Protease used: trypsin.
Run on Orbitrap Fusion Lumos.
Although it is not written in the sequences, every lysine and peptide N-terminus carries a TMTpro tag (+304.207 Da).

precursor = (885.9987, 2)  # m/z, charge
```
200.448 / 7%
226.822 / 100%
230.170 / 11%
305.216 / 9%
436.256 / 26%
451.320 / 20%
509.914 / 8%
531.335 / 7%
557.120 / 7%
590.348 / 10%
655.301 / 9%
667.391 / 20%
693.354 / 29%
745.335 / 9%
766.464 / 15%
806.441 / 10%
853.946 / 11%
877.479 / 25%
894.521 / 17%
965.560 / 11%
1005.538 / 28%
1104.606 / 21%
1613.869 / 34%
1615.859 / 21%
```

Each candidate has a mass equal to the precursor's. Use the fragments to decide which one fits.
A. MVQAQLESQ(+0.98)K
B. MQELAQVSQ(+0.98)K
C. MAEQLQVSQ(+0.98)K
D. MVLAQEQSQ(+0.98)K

The answer is B. How many b and y ions does each candidate match? 4 for A, 11 for B, 8 for C and 4 for D.

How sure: probable, 95%
Explained peaks: 305.216: intact tag, 436.256: b1+, 451.320: y1+, 667.391: y3+, 693.354: b3+, 766.464: y4+, 806.441: b4+, 877.479: b5+, 894.521: y5+, 965.560: y6+, 1005.538: b6+, 1104.606: b7+